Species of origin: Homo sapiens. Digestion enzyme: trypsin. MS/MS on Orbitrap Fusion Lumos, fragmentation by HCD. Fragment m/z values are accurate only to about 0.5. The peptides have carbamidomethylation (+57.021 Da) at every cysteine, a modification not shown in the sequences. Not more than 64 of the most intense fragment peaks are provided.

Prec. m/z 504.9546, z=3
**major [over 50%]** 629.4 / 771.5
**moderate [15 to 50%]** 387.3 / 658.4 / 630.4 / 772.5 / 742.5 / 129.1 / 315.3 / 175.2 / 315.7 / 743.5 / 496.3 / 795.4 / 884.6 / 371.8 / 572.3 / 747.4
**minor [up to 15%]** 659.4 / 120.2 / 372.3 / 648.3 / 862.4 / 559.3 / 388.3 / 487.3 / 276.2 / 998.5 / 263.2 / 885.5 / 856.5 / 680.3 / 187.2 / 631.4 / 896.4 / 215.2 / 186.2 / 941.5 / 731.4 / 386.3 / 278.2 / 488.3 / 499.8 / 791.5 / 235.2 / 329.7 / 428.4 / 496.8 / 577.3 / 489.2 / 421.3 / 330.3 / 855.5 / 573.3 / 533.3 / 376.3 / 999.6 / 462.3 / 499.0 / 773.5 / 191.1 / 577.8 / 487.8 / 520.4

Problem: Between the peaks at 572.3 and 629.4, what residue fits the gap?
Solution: A residue mass of 57.0, that of glycine (G), matches the observed gap of 57.1.

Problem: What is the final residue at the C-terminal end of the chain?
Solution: Arginine, i.e. R.

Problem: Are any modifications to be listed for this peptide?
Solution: Modifications to report: none.

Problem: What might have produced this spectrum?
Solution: STDRVVLIGGKPDR
Reliability: firm
Not ruled out: -

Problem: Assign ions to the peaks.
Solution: 175.2 [y(1)], 276.2 [a(3)], 315.3 [y(6)++], 329.7 [b(6)++], 371.8 [y(7)++], 386.3 [b(7)++], 387.3 [y(3)], 388.3 [y(3) isotope], 428.4 [y(8)++], 462.3 [b(9)-H2O++], 499.8 [b(10)++], 559.3 [b(5)], 572.3 [y(5)], 573.3 [y(5) isotope], 629.4 [y(6)], 630.4 [y(6) isotope], 658.4 [b(6)], 659.4 [b(6) isotope], 742.5 [y(7)], 771.5 [b(7)], 772.5 [b(7) isotope], 855.5 [y(8)], 884.6 [b(8)], 885.5 [b(8) isotope], 941.5 [b(9)], 998.5 [b(10)], 999.6 [b(10) isotope]